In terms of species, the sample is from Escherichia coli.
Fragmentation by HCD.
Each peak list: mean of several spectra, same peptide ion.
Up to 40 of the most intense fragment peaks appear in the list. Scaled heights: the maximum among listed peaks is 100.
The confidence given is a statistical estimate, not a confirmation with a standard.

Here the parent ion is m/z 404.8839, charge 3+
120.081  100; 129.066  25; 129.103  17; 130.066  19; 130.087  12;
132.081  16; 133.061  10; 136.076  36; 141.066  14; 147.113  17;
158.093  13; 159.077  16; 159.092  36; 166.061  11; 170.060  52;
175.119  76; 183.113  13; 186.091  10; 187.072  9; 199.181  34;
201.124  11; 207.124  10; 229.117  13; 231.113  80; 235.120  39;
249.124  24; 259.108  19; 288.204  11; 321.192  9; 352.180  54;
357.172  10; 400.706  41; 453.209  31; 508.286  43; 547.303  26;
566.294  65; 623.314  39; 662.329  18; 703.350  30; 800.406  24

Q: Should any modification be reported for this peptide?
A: Modifications to report: none.

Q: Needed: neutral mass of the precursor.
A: 1211.630 Da, calculated as (m/z − 1.00728) × 3.

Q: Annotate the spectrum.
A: 175.119 y1+, 453.209 y3+, 566.294 y4+, 703.350 y5+, 352.180 y5++, 800.406 y6+, 400.706 y6++, 158.093 y1-NH3+, 199.181 a2+, 136.076 imm Y

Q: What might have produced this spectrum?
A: LIDAPHLYDR
Est. probability: 99%

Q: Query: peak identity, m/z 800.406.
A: m/z 800.406 represents y6+, namely the last 6 residues (PHLYDR), charge 1+.